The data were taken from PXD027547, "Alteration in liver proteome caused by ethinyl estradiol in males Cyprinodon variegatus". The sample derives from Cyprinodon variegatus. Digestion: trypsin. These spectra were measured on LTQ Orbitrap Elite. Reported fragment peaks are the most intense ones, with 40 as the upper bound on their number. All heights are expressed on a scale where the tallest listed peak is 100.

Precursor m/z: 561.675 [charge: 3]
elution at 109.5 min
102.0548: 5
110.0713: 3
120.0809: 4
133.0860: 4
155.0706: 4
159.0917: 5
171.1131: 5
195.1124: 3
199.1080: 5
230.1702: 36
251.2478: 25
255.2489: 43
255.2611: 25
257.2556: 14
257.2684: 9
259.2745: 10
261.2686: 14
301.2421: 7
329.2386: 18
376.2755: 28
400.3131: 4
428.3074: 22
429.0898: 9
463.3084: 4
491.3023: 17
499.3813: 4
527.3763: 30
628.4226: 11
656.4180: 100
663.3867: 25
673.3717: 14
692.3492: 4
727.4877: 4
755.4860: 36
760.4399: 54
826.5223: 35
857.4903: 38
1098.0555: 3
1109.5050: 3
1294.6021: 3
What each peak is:
m/z 376.2755: y1
m/z 491.3023: y2
m/z 663.3867: y4
m/z 760.4399: y5
m/z 857.4903: y6
m/z 329.2386: b1
m/z 428.3074: b2
m/z 527.3763: b3
m/z 656.4180: b4
m/z 755.4860: b5
m/z 826.5223: b6
m/z 301.2421: a1
m/z 400.3131: a2
m/z 499.3813: a3
m/z 628.4226: a4
m/z 727.4877: a5
m/z 171.1131: internal VA
m/z 195.1124: internal PP
m/z 199.1080: internal PT
m/z 102.0548: immonium E
m/z 230.1702: tag ion
Likeliest peptide: (tmt)-VVVEVAPPTADK(tmt) - 99%
Theoretical neutral mass: 1682.0020 Da; Explained intensity: 71%; Measured neutral mass: 1682.003 Da